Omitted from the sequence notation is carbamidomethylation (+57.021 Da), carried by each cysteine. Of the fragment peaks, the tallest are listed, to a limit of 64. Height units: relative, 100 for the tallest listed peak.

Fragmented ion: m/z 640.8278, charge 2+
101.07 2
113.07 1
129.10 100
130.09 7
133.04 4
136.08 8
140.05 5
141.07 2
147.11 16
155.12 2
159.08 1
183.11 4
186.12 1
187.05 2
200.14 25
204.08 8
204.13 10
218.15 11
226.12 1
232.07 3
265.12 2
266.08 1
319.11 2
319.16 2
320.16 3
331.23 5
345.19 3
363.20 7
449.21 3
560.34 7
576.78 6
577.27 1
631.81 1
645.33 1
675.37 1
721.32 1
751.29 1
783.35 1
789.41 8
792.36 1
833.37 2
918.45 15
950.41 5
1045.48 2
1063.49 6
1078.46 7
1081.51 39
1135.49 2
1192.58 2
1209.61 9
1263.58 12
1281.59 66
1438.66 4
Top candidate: AKYENDTQIAK
Confidence: high
Could also be: none in contention
Modifications: none; Calculated monoisotopic mass: 1279.6408 Da; Precursor mass error: +0.2 ppm; Bonds covered: 9 of 10; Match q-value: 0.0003; Measured neutral mass: 1279.641 Da
Fragment assignments: 101.07: imm(Q), 129.10: y1-H2O, 130.09: y1-NH3, 136.08: imm(Y), 147.11: y1, 183.11: b2-NH3, 200.14: b2, 218.15: y2, 331.23: y3, 345.19: b3-H2O, 363.20: b3, 560.34: y5, 631.81: parent-H2O++, 675.37: y6, 721.32: b6, 789.41: y7, 918.45: y8, 950.41: b8, 1045.48: b9-H2O, 1081.51: y9, 1192.58: y10-NH3, 1209.61: y10

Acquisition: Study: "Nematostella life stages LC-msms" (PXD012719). The sample is from Nematostella vectensis. Enzymatic digestion was performed using trypsin. The experiment used Q Exactive as its mass spectrometer. Fragment m/z values are singly charged equivalents where a charge could be assigned, and as recorded otherwise.